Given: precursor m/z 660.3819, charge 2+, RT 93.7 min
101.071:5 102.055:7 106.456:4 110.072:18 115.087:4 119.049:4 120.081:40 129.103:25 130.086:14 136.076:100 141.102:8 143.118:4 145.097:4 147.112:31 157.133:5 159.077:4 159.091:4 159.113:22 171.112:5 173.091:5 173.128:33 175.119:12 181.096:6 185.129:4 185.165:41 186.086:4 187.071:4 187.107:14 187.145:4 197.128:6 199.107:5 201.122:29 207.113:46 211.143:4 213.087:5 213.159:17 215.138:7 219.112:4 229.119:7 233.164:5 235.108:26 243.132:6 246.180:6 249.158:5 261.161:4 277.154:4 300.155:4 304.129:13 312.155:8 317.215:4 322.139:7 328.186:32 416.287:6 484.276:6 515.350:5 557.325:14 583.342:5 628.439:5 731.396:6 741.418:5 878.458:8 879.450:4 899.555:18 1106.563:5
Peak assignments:
| m/z | ion |
|---|---|
| 147.112 | y1 |
| 246.180 | y2 |
| 317.215 | y3 |
| 416.287 | y4 |
| 515.350 | y5 |
| 628.439 | y6 |
| 899.555 | y9 |
| 235.108 | b2 |
| 322.139 | b3 |
| 129.103 | y1-H2O |
| 130.086 | y1-NH3 |
| 304.129 | b3-H2O |
| 207.113 | a2 |
| 328.186 | internal DVI |
| 136.076 | imm. Y |
Leading candidate: YASVGDVIVVAVK 99%
Chemical formula: C61H102N14O18
Calculated mass: 1318.7497 Da
Mass error: -0.3 ppm
Intensity explained: 44%
Observed mass: 1318.749 Da

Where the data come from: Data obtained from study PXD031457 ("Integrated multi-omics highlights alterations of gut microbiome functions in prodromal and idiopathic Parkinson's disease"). Sample details: organism: human gut metagenome; material: feces. The sample was digested using trypsin. MS/MS acquired on Q Exactive HF.